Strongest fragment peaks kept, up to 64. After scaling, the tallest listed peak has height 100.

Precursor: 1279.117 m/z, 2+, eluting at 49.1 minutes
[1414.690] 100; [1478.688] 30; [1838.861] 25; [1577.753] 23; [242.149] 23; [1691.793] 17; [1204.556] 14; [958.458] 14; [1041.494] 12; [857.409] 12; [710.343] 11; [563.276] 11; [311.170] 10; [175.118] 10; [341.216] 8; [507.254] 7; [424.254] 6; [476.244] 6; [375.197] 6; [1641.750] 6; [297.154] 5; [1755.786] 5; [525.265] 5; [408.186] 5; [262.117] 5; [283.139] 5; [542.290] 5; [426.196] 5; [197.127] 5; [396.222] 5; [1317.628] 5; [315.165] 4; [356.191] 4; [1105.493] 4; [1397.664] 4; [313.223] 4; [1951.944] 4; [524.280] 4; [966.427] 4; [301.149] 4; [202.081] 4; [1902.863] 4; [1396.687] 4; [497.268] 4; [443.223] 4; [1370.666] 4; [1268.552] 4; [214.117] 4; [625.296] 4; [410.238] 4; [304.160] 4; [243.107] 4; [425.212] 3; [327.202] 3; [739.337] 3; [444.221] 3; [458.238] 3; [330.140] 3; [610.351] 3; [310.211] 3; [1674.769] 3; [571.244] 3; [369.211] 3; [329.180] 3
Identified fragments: y1 175.118; b3 242.149; int. VNS-H2O 283.139; int. NSI-H2O 297.154; int. VNS 301.149; y2 304.160; a4 313.223; int. NSI 315.165; int. IVN 327.202; b4 341.216; y3 375.197; y4-H2O 458.238; y4 476.244; b6-H2O 524.280; b6-NH3 525.265; b6 542.290; y5 563.276; y6 710.343; y7 857.409; y8 958.458; y9-CH4SO 1041.494; y9 1105.493; y10-CH4SO 1204.556; y10 1268.552; y12-CH4SO 1414.690; y12 1478.688; y13-CH4SO 1577.753; y13 1641.750; y14-CH4SO 1691.793; y14 1755.786; y15-CH4SO 1838.861; y15 1902.863; y16-CH4SO 1951.944
ID: GAIVNSIFNYPLYM[+15.9949]TFFSTAER
Probability correct: 0.99
Monoisotopic mass: 2556.2359 Da
Measured neutral mass: 2556.219 Da

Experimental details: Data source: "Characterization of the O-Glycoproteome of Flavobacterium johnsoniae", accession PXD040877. The origin of the sample is Flavobacterium johnsoniae UW101. The sample: strain: UW101; material: soluble fraction; extract: SDS-PAGE gel bands, trypsin digest. Proteolysis was carried out with trypsin. These spectra were measured on Orbitrap Fusion Lumos.